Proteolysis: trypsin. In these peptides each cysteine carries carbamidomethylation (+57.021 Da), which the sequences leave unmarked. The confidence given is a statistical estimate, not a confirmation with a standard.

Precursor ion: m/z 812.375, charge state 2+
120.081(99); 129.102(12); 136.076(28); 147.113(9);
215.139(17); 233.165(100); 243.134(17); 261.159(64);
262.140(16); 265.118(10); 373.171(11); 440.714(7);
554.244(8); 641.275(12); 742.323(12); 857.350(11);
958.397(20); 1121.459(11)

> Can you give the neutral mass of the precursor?
The calculation (m/z − 1.00728) × 2 returns 1622.735 Da.

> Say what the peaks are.
147.113 y1 +K
262.140 y2 +D
554.244 y4 +YE
641.275 y5 +S
742.323 y6 +T
857.350 y7 +D
958.397 y8 +T
1121.459 y9 +Y
261.159 b2 +LF
129.102 y1-18
373.171 y3-18
233.165 a2
215.139 internal-LE-28
243.134 internal-LE
265.118 internal-YT
120.081 immonium F
136.076 immonium Y

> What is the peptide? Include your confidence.
LFLEYTDTSYEDK 0.99

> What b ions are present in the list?
b2.

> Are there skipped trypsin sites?
It has none.